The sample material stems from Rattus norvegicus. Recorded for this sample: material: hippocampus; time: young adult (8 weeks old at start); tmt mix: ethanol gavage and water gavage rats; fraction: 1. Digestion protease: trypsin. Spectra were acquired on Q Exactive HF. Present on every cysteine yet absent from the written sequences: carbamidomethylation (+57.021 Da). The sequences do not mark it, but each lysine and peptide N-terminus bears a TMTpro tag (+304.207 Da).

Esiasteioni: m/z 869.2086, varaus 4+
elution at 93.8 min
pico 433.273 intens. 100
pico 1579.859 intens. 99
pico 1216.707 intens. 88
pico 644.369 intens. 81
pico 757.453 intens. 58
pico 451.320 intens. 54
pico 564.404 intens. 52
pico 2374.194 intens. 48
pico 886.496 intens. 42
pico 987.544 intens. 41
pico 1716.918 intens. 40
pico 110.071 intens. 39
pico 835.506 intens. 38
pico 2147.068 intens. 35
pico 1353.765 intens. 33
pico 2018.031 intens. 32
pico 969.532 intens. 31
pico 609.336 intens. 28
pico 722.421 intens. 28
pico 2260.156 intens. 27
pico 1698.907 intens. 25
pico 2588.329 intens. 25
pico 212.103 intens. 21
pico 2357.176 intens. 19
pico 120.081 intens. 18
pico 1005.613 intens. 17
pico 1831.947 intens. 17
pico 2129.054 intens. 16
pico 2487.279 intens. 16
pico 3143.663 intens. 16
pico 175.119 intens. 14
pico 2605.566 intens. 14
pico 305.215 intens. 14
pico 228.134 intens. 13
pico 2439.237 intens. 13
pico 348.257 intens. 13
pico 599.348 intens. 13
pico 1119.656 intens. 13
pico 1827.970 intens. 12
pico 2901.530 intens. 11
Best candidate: QPNLETINLEWDHPEHPNGILIGYTLR
Reliability: confident
Competing matches: none found
PTMs: only the fixed ones
Precursor error: -0.3 ppm
Intensity explained: 84%
Backbone bonds with an ion: 20 of 26
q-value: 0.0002
Measured neutral mass: 3472.805 Da
Fragment assignments:
110.071  Imm-H
175.119  y1
212.103  internal PN
228.134  internal NL
305.215  whole tag
433.273  b1
609.336  y5
644.369  b3
722.421  y6
757.453  b4
835.506  y7
886.496  b5
969.532  b6-H2O
987.544  b6
1005.613  y9
1119.656  y10
1216.707  y11
1353.765  y12
1579.859  y14
1698.907  y15-H2O
1716.918  y15
1831.947  y16
2018.031  y17
2129.054  y18-H2O
2147.068  y18
2260.156  y19
2357.176  y20-NH3
2374.194  y20
2487.279  y21
2588.329  y22